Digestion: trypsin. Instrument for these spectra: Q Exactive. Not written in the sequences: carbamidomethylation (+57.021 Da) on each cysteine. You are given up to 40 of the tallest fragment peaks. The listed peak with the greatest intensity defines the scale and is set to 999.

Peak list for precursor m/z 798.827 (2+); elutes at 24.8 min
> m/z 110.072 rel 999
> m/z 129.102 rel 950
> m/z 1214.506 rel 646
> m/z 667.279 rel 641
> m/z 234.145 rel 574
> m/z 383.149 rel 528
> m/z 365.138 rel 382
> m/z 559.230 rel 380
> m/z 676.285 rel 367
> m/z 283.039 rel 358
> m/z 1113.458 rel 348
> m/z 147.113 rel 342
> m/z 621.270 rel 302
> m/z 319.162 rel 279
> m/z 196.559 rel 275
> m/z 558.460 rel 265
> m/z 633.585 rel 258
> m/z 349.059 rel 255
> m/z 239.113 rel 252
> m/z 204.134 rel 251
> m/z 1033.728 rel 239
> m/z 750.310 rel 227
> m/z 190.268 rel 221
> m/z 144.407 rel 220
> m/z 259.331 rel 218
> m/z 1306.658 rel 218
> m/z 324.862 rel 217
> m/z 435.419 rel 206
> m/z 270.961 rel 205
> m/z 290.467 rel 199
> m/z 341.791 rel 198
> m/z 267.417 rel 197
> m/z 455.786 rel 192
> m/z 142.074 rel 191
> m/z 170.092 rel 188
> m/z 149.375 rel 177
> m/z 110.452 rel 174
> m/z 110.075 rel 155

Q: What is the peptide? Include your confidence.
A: {"NMHTFESEEEESK": "99%"}

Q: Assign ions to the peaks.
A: 110.072 = immonium H | 129.102 = y1-H2O | 147.113 = y1 | 234.145 = y2 | 239.113 = int. HT | 365.138 = b3-H2O | 383.149 = b3 | 621.270 = y5 | 667.279 = y11-H2O(2+) | 676.285 = y11(2+) | 750.310 = y6 | 1113.458 = y9 | 1214.506 = y10

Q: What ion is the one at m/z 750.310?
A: m/z 750.310, ion y6, the last 6 residues (EEEESK), charge 1+.

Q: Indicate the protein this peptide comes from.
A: folate gamma-glutamyl hydrolase (GGH, A0A671XSR7), residues 271 to 283.